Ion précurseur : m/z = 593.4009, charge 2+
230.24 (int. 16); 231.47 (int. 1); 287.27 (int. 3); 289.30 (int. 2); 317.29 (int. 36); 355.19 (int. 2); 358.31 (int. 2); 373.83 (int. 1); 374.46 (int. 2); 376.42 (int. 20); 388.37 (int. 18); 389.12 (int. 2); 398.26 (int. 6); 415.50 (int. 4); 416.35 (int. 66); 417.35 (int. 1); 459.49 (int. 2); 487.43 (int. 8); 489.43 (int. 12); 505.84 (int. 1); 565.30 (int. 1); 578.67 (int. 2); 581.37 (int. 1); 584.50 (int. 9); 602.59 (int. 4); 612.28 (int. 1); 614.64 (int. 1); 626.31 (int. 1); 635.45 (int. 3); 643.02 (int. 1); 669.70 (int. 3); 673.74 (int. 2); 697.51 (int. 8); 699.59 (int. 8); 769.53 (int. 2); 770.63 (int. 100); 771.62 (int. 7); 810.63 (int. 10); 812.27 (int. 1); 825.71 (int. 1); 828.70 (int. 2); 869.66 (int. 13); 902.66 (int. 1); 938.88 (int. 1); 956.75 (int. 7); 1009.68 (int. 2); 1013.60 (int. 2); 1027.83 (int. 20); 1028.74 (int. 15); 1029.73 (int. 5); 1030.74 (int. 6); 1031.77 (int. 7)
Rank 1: [TMT6plex]-SGIPIIK[TMT6plex], probability 0.90; or [TMT6plex]-SGLPLIK[TMT6plex], probability 0.10
Modified residues: a TMT 6/10/11-plex tag on the N-terminus and a TMT 6/10/11-plex tag on K7
Chemical formula: C50[13C]8H102N10[15N]2O13
Mass error: -2.2 ppm
Share of listed intensity explained: 27%
Bond coverage: 5 of 6
Order taken from the database: G2-I3
Peaks accounted for, assuming the first:
230.24 (int. 16) "unassigned"; 231.47 (int. 1) "unassigned"; 287.27 (int. 3) "unassigned"; 289.30 (int. 2) "a1"; 317.29 (int. 36) "b1"; 355.19 (int. 2) "unassigned"; 358.31 (int. 2) "unassigned"; 373.83 (int. 1) "unassigned"; 374.46 (int. 2) "unassigned"; 376.42 (int. 20) "y1"; 388.37 (int. 18) "unassigned"; 389.12 (int. 2) "unassigned"; 398.26 (int. 6) "unassigned"; 415.50 (int. 4) "unassigned"; 416.35 (int. 66) "unassigned"; 417.35 (int. 1) "unassigned"; 459.49 (int. 2) "unassigned"; 487.43 (int. 8) "b3"; 489.43 (int. 12) "y2"; 505.84 (int. 1) "unassigned"; 565.30 (int. 1) "unassigned"; 578.67 (int. 2) "unassigned"; 581.37 (int. 1) "unassigned"; 584.50 (int. 9) "unassigned"; 602.59 (int. 4) "y3"; 612.28 (int. 1) "unassigned"; 614.64 (int. 1) "unassigned"; 626.31 (int. 1) "unassigned"; 635.45 (int. 3) "unassigned"; 643.02 (int. 1) "unassigned"; 669.70 (int. 3) "unassigned"; 673.74 (int. 2) "unassigned"; 697.51 (int. 8) "b5"; 699.59 (int. 8) "y4"; 769.53 (int. 2) "unassigned"; 770.63 (int. 100) "unassigned"; 771.62 (int. 7) "unassigned"; 810.63 (int. 10) "b6"; 812.27 (int. 1) "unassigned"; 825.71 (int. 1) "unassigned"; 828.70 (int. 2) "unassigned"; 869.66 (int. 13) "y6"; 902.66 (int. 1) "unassigned"; 938.88 (int. 1) "unassigned"; 956.75 (int. 7) "unassigned"; 1009.68 (int. 2) "unassigned"; 1013.60 (int. 2) "unassigned"; 1027.83 (int. 20) "unassigned"; 1028.74 (int. 15) "unassigned"; 1029.73 (int. 5) "unassigned"; 1030.74 (int. 6) "unassigned"; 1031.77 (int. 7) "unassigned"

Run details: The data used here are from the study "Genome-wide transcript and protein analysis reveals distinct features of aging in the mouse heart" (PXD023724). Sample from Mus musculus. Sample conditions: strain: Diversity Outbred; material: heart; mixed in run: 10 mice of ages 6, 12 and 18 months, both sexes. The proteins were cleaved with trypsin. Spectra were acquired by CID fragmentation; the instrument was Orbitrap Fusion. Fragment m/z values are accurate only to about 0.5.